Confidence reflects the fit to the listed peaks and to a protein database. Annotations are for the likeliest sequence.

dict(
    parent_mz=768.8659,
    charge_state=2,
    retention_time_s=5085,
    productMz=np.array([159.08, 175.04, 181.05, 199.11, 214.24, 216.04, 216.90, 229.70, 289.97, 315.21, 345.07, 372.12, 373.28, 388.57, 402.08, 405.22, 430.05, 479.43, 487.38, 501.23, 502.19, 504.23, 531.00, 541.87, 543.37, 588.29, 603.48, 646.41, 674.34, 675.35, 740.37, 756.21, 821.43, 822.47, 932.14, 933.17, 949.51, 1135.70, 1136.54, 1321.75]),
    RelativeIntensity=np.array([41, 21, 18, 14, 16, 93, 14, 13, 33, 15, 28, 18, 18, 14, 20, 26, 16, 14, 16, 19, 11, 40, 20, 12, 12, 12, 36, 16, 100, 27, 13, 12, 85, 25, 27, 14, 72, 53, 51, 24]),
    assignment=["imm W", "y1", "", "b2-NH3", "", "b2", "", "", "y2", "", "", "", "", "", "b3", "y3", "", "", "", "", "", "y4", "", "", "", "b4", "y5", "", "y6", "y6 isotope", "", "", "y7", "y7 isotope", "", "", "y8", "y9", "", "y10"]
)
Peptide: SQWWQFAVVDDR
Confidence: very high
Modifications: none
Error: +1.0 ppm
Matched intensity: 64%
Bond coverage: 10 of 11
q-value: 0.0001
Protein: DNA-directed RNA polymerase subunit beta (rpoB, A9W8N8)
Observed mass: 1535.717 Da

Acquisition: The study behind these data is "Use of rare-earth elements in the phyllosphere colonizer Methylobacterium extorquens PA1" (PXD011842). The sample was prepared from Methylorubrum extorquens PA1. The sample: strain: PA1; material: bacterial cells; setting: in planta (Arabidopsis thaliana phyllosphere). Proteolysis: trypsin. Mass spectrometer Orbitrap Fusion, fragmentation HCD. Fragment masses are of low resolution, good to about 0.5 m/z.